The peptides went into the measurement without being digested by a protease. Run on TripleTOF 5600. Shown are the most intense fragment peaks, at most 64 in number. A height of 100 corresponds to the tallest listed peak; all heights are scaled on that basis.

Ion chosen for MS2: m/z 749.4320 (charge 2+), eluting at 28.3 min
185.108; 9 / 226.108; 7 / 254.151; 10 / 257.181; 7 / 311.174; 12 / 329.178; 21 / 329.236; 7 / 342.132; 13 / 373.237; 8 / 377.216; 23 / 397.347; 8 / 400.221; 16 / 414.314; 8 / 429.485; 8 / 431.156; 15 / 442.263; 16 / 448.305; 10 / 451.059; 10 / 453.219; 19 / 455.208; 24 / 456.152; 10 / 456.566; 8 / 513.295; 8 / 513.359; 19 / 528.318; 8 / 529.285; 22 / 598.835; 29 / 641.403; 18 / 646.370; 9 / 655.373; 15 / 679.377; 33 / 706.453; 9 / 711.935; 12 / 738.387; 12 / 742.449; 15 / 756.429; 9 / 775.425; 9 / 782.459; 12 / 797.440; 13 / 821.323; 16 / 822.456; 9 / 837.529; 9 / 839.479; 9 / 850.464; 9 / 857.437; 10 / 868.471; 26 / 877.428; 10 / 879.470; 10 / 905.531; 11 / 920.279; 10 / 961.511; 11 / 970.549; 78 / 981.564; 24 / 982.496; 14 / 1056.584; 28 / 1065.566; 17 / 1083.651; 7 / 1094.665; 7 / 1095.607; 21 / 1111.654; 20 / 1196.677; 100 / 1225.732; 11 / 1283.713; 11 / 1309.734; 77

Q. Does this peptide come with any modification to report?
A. No.

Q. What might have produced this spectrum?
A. ITNIAKTIDPELLG
Est. probability: 99%
Alternative assignments: none close

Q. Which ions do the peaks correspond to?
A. 1056.584 -> y10, 1283.713 -> y12, 329.178 -> b3, 442.263 -> b4, 513.295 -> b5, 641.403 -> b6, 742.449 -> b7, 970.549 -> b9, 598.835 -> b11++, 1309.734 -> b12, 655.373 -> b12++, 738.387 -> y7-H2O, 311.174 -> b3-H2O, 837.529 -> b8-H2O, 646.370 -> b12-H2O++, 455.208 -> IDPE internal

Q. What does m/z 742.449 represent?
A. Peak at m/z 742.449, assigned b7: the first 7 residues (ITNIAKT), charge 1+.

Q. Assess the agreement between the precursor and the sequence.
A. Calculated m/z 749.4298 implies an error of +3.0 ppm.

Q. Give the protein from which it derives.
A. N-acetylglucosamine-6-sulfatase (GNS, P15586), residues 488 to 501.

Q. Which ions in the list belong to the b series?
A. b3, b4, b5, b6, b7, b9, b11 and b12.